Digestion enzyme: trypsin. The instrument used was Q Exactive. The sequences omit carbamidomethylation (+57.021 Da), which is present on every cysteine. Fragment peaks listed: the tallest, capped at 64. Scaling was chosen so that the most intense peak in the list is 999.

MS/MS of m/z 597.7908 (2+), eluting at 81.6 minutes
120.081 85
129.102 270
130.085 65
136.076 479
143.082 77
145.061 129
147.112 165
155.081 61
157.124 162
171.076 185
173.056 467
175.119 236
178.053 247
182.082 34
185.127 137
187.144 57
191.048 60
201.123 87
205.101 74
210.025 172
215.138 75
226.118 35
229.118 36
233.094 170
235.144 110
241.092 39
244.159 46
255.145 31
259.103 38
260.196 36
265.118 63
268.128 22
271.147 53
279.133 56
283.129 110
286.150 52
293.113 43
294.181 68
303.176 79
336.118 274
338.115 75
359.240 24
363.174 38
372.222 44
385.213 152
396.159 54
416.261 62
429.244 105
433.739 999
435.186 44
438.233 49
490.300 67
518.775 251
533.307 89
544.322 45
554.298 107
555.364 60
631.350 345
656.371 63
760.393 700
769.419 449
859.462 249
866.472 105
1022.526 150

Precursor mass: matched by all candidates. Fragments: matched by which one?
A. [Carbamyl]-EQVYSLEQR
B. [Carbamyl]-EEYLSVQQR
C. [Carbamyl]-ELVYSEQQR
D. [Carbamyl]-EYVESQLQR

Which one? D, [Carbamyl]-EYVESQLQR.

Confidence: 90%
Annotated peaks: 136.08 immonium Y, 145.06 a1, 173.06 b1, 175.12 y1, 286.15 y2-NH3, 303.18 y2, 336.12 b2, 416.26 y3, 435.19 b3, 544.32 y4, 631.35 y5, 760.39 y6, 859.46 y7, 1022.53 y8